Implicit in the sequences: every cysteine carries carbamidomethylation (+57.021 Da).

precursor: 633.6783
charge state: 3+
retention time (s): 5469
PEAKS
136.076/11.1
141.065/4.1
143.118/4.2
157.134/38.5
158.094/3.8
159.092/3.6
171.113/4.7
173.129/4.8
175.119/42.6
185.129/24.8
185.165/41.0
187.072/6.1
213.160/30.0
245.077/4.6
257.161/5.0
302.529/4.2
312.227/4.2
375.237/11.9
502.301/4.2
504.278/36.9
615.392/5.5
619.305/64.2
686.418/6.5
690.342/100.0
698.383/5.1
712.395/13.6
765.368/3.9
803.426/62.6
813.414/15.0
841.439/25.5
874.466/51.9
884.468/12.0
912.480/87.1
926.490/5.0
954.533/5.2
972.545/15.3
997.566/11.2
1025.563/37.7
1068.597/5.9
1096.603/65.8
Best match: VLDRLDEALALADETVR [high]
Elemental formula: C81H139N23O29
Theoretical neutral mass: 1898.0109 Da
Precursor error: +1.1 ppm
Cleavages seen: 11 of 16
Neutral mass: 1898.013 Da
Residues the ladder does not order: V1-L2, D3-D6, T15-V16
Fragment assignments:
157.134 → int(AL-CO)
158.094 → y1-NH3+
175.119 → y1+
185.129 → int(AL)
185.165 → a2+
187.072 → int(AD)
213.160 → b2+
245.077 → int(DE)
257.161 → y2-NH3+
375.237 → y3+
504.278 → y4+
619.305 → y5+
690.342 → y6+
698.383 → b13++
712.395 → b6+
803.426 → y7+
841.439 → b7+
874.466 → y8+
912.480 → b8+
997.566 → a9+
1025.563 → b9+
1096.603 → b10+
Further peaks fit a co-eluting peptide: VIVLGSTGSIGTQALDVIR, 3+, precursor 633.70. Ions: b3+ 312.227, y4+ 502.301, y6+ 686.418, y9+ 972.545

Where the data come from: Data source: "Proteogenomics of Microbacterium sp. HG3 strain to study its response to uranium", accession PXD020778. The biological material was derived from Microbacterium sp. The sample: strain: HG3. Cleaved with trypsin. Recorded on Q Exactive HF.